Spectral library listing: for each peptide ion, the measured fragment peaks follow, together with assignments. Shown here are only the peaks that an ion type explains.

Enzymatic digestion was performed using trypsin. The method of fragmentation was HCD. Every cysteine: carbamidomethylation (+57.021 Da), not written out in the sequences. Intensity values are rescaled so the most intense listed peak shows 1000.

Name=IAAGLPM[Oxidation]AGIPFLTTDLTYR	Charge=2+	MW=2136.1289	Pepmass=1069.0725
|peak_mz|Relative|Annotation|
|---|---|---|
|175.12|56|y1|
|185.13|49|b2|
|200.10|64|internal-AAG|
|242.15|45|internal-AGL|
|245.10|229|internal-PM[Oxidation]|
|285.19|190|a4|
|313.19|226|b4|
|316.13|170|internal-PM[Oxidation]A|
|373.15|161|internal-PM[Oxidation]AG|
|398.28|130|a5|
|426.27|48|b5|
|486.24|262|internal-PM[Oxidation]AGI|
|552.31|128|y4|
|667.34|24|y5|
|798.42|42|b9|
|824.45|43|y15-CH4SO++|
|856.44|79|y15++|
|869.44|72|y7|
|982.52|53|y8|
|1226.64|1000|y10|
|1396.75|143|y12|
|1467.78|105|y13|
|1647.88|256|y15-CH4SO|
|1711.87|169|y15|
Probability: 0.99

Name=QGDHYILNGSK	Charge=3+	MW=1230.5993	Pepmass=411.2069
|peak_mz|Relative|Annotation|
|---|---|---|
|110.07|746|immonium H|
|129.10|737|y1-H2O|
|130.09|450|y1-NH3|
|136.08|1000|immonium Y|
|147.11|535|y1|
|172.07|108|internal-NG|
|216.13|135|y2-H2O|
|234.15|257|y2|
|283.10|138|b3-H2O|
|291.17|522|y3|
|388.18|357|y4-NH3|
|405.21|663|y4|
|420.16|438|b4-H2O|
|421.15|902|b4-NH3|
|501.27|141|y5-NH3|
|518.29|451|y5|
|583.23|186|b5-H2O|
|584.21|937|b5-NH3|
|601.24|169|b5|
|631.38|250|y6|
|697.30|543|b6-NH3|
Probability: 0.99

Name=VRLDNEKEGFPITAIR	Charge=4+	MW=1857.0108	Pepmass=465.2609
|peak_mz|Relative|Annotation|
|---|---|---|
|120.08|534|b2-NH3++|
|175.12|489|y1|
|288.20|277|y2|
|359.24|195|y3|
|460.29|1000|y4|
|484.29|104|b4|
|573.37|119|y5|
|594.80|96|b10++|
|727.37|269|b6|
Probability: 0.99

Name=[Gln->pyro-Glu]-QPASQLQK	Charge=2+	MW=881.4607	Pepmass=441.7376
|peak_mz|Relative|Annotation|
|---|---|---|
|101.07|212|immonium Q|
|129.10|1000|y1-H2O|
|130.09|465|y1-NH3|
|131.08|247|internal-AS-CO|
|147.11|803|y1|
|159.08|141|internal-AS|
|181.10|739|a2|
|198.09|79|internal-SQ-H2O|
|209.09|815|b2|
|216.10|230|internal-SQ|
|242.15|250|internal-QL|
|252.13|210|a3|
|257.16|189|y2-H2O|
|258.15|479|y2-NH3|
|269.12|140|internal-ASQ-H2O|
|275.17|250|y2|
|287.13|160|internal-ASQ|
|388.26|372|y3|
|499.29|192|y4-NH3|
|516.31|121|y4|
|586.32|181|y5-NH3|
|603.35|389|y5|
|674.38|344|y6|
Probability: 0.99

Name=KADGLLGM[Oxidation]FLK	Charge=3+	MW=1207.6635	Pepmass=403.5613
|peak_mz|Relative|Annotation|
|---|---|---|
|120.08|1000|immonium F|
|129.10|689|y1-H2O|
|130.09|378|y1-NH3|
|147.11|690|y1|
|205.06|426|internal-GM[Oxidation]|
|260.20|233|y2|
|297.16|92|b3-H2O|
|315.17|91|b3|
|352.13|418|internal-GM[Oxidation]F|
|372.19|413|b4|
|407.27|263|y3|
|457.28|471|a5|
|467.26|104|b5-H2O|
|485.27|862|b5|
|547.32|883|y5-CH4SO|
|611.32|889|y5|
|660.41|86|y6-CH4SO|
|724.41|96|y6|
Probability: 0.99